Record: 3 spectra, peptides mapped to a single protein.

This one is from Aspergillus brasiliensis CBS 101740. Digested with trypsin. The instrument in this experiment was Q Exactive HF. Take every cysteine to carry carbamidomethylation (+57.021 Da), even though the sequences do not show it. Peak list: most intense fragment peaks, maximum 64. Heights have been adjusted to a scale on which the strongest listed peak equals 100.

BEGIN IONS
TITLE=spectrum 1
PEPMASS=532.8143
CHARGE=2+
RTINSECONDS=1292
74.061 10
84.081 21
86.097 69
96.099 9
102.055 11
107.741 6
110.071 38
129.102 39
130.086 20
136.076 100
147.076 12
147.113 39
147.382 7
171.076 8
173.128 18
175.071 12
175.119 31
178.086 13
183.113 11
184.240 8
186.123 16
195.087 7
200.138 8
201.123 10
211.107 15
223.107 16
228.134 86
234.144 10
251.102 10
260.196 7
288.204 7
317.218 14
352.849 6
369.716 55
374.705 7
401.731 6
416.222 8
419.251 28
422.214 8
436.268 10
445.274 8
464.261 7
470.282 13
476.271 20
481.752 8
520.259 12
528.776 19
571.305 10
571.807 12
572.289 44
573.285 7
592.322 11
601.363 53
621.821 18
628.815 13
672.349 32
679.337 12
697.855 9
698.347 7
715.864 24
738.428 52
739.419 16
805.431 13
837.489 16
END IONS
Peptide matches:
* LNVHGVQGLK (99%)
Labelled peaks: y1 at 147.113 | y2 at 260.196 | y3 at 317.218 | y4 at 445.274 | y6 at 601.363 | y7 at 738.428 | y7^2 at 369.716 | y8 at 837.489 | y8^2 at 419.251 | y9^2 at 476.271 | b2 at 228.134 | b4 at 464.261 | b7^2 at 374.705 | b8 at 805.431 | y1-H2O at 129.102 | y1-NH3 at 130.086 | b2-NH3 at 211.107 | a2 at 200.138 | a4 at 436.268 | int(HG) at 195.087 | int(HGVQ) at 422.214 | imm. K-NH3 at 84.081 | imm. L/I at 86.097 | imm. H at 110.071

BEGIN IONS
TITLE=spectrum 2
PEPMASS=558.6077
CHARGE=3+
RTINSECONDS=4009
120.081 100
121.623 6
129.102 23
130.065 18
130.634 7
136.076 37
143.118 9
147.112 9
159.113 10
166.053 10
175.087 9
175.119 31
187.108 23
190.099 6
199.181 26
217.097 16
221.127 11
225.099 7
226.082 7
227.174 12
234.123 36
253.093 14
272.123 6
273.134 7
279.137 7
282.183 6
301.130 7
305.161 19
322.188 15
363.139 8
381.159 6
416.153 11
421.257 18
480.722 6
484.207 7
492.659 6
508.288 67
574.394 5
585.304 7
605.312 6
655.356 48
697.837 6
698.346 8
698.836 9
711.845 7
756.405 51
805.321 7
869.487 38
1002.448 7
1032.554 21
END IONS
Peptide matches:
* NFQDHYLTFSVFR (99%)
Labelled peaks: y1 at 175.119 | y2 at 322.188 | y3 at 421.257 | y4 at 508.288 | y5 at 655.356 | y6 at 756.405 | y7 at 869.487 | y8 at 1032.554 | y9^2 at 585.304 | b6 at 805.321 | y2-NH3 at 305.161 | a2 at 234.123 | int(SV-CO) at 159.113 | int(SV) at 187.108 | int(DH-CO) at 225.099 | int(DH) at 253.093 | int(HY-CO) at 273.134 | int(HY) at 301.130 | int(DHY) at 416.153 | imm. F at 120.081 | imm. Y at 136.076

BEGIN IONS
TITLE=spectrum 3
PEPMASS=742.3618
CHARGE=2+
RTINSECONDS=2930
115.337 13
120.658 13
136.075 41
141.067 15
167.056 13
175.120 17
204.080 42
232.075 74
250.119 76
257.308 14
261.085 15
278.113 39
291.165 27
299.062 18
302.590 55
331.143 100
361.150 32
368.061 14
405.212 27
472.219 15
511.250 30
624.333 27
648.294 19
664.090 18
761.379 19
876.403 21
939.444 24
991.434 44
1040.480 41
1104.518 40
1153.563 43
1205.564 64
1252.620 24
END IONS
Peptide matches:
* CAVLTAEDLGYSGK (99%)
Labelled peaks: y3 at 291.165 | y5 at 511.250 | y6 at 624.333 | y9 at 939.444 | y10 at 1040.480 | y11 at 1153.563 | y12 at 1252.620 | b2 at 232.075 | b3 at 331.143 | a2 at 204.080 | imm. Y at 136.075
Probable second peptide in the scan: NYTLDDLQDETR, 2+, precursor 741.84. Ions: y1 at 175.120 | b2 at 278.113 | y5 at 648.294 | y6 at 761.379 | y7 at 876.403 | y8 at 991.434 | y9 at 1104.518 | y10 at 1205.564

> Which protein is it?
Glucose-methanol-choline oxidoreductase N-terminal domain-containing protein (ASPBRDRAFT_197368, A0A1L9UG76).

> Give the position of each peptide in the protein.
NFQDHYLTFSVFR (305-317), LNVHGVQGLK (598-607), CAVLTAEDLGYSGK (633-646).

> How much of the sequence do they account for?
Together they cover 37 out of 667 residues (6%).